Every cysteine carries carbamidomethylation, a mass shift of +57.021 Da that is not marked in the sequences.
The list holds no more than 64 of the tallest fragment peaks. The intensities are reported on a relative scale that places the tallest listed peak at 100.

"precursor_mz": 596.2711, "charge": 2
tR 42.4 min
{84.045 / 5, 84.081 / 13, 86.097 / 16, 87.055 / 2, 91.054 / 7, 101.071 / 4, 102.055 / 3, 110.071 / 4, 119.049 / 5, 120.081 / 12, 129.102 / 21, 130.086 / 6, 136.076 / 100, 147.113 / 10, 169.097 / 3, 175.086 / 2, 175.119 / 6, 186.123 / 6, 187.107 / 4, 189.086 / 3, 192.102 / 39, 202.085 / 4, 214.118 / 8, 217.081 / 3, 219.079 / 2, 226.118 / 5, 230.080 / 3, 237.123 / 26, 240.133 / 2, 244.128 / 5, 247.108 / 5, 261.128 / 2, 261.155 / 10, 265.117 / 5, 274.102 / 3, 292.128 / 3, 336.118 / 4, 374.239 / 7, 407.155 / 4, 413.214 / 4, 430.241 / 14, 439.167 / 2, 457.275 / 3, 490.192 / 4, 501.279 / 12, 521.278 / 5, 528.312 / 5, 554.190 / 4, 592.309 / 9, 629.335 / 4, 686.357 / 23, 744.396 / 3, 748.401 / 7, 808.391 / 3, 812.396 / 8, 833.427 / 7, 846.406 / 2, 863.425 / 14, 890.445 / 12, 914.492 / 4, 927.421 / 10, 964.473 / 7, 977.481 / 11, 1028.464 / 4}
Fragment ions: 84.081 = immonium K-17, 86.097 = immonium L/I, 87.055 = immonium N, 129.102 = y1-18, 130.086 = y1-17, 136.076 = immonium Y, 147.113 = y1, 189.086 = TD-28 internal, 217.081 = TD internal, 219.079 = AM(ox) internal, 237.123 = a2, 244.128 = y2-17, 247.108 = b2-18, 261.128 = M(ox)I internal, 261.155 = y2, 265.117 = b2, 274.102 = TDG internal, 292.128 = GYA internal, 336.118 = DGY internal, 374.239 = y3, 407.155 = DGYA internal, 439.167 = GYAM(ox) internal, 457.275 = y4-64, 521.278 = y4, 528.312 = y5-64, 592.309 = y5, 748.401 = y7-64, 812.396 = y7, 863.425 = y8-64, 927.421 = y8, 964.473 = y9-64, 1028.464 = y9
Peptide call: YTDGYAM(ox)INK (firm, 99%)
Modified residues: oxidation on M7; Mass error: -0.1 ppm; Share of listed intensity explained: 58%; Bonds covered: 8 of 9; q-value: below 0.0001; Residues whose order the peaks leave open: G4-Y5

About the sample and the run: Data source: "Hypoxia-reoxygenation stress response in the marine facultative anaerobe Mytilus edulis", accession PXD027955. Sample from Mytilus edulis. Proteolysis: trypsin. These spectra were measured on Q Exactive.